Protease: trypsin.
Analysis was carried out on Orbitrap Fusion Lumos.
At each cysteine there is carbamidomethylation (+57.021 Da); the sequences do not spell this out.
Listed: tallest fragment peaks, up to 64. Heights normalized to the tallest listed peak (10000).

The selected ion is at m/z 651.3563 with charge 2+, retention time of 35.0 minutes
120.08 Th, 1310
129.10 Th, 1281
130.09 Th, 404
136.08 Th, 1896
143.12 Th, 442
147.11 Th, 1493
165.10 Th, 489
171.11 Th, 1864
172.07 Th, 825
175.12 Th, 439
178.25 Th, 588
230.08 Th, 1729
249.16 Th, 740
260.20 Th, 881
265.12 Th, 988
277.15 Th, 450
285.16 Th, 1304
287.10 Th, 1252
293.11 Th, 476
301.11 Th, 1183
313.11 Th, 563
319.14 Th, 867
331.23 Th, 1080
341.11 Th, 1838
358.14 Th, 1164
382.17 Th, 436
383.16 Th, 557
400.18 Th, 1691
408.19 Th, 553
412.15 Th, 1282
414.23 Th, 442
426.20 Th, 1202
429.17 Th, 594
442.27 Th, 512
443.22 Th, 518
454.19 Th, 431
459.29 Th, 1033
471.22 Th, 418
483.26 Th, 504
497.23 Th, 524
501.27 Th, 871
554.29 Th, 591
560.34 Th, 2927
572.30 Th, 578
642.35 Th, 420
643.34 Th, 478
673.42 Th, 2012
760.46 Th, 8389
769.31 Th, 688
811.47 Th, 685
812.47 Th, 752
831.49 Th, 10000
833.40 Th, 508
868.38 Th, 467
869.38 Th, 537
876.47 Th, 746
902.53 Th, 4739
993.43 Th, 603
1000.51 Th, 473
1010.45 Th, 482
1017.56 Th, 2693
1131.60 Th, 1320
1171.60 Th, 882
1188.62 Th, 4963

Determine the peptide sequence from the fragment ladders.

Converting the precursor at m/z 651.3563 (2+) to neutral mass gives 1300.698 Da.

Take water plus a proton (19.018) as the start and read the y series from the C-terminus:
y1 147.11: +128.09 = K
y2 260.20: +113.09 = L/I
y3 331.23: +71.03 = A
y4 459.29: +128.06 = Q
y5 560.34: +101.05 = T
y6 673.42: +113.08 = L/I
y7 760.46: +87.04 = S
y8 831.49: +71.03 = A
y9 902.53: +71.04 = A
y10 1017.56: +115.03 = D
y11 1131.60: +114.04 = N
y12 1188.62: +57.02 = G
From the last y ion to the whole peptide (MH+): 113.09 = L/I

b ions, from the N-terminus, starting at a proton (1.007):
b2 171.11: +170.10 = perhaps A + V, or G + L/I (order unknown)
b3 285.16: +114.05 = N
b4 400.18: +115.02 = D
b5 471.22: +71.04 = A

The match is IGNDAASLTQALK (calculated mass 1300.699 Da). Caveat: nothing in these steps tells L from I.

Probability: 99%
Annotated peaks: 129.10 [y1-H2O], 130.09 [y1-NH3], 143.12 [a2], 147.11 [y1], 171.11 [b2], 172.07 [internal GN], 230.08 [internal ND], 260.20 [y2], 285.16 [b3], 287.10 [internal GND], 301.11 [internal NDA], 331.23 [y3], 358.14 [internal GNDA], 382.17 [b4-H2O], 383.16 [b4-NH3], 400.18 [b4], 414.23 [internal LTQA], 442.27 [y4-NH3], 443.22 [a5], 454.19 [b5-NH3], 459.29 [y4], 471.22 [b5], 560.34 [y5], 642.35 [precursor-H2O 2+], 673.42 [y6], 760.46 [y7], 831.49 [y8], 902.53 [y9], 1017.56 [y10], 1131.60 [y11], 1171.60 [y12-NH3], 1188.62 [y12]